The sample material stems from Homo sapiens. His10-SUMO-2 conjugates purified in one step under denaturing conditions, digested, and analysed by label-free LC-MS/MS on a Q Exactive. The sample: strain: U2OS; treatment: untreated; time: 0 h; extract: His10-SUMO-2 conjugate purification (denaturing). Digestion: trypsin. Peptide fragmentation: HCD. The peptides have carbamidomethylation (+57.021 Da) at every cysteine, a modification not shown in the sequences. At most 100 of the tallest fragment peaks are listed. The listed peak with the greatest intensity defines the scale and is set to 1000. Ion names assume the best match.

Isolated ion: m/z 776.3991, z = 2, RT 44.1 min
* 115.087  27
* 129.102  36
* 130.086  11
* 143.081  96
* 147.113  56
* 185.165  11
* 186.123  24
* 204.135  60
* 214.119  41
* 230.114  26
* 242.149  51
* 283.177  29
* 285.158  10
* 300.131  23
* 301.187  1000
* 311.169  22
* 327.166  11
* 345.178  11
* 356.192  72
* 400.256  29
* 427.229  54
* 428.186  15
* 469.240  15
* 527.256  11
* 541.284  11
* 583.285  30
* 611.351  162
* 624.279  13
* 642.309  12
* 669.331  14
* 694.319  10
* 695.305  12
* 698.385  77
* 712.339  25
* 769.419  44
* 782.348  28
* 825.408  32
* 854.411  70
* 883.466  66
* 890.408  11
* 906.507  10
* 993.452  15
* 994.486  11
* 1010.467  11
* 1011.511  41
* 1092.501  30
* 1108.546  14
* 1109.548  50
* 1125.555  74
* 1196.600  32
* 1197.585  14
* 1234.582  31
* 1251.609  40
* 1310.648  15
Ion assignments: a1 115.087, y1-H2O 129.102, y1-NH3 130.086, b1 143.081, y1 147.113, y2-H2O 186.123, y2 204.135, int. VN 214.119, b2 242.149, y3-H2O 283.177, int. VNA 285.158, int. NAN 300.131, y3 301.187, int. PNV 311.169, b3 356.192, y4 400.256, b4 427.229, int. NANQ 428.186, y6 611.351, b6 669.331, y7 698.385, y8 769.419, b8 854.411, y9 883.466, y10-NH3 994.486, y10 1011.511, y11-NH3 1108.546, y11 1125.555, y12 1196.600, b12-NH3 1234.582, b12 1251.609, y13 1310.648
Best match: [Carbamyl]-VVNANQNASPNVPGK - 0.99
Error: +2.3 ppm
Matched intensity: 85%
From protein: MAX gene-associated protein (MGA, Q8IWI9)
Residues: 599-613
Precursor neutral mass: 1550.784 Da
Order not shown by the fragments: P10-N11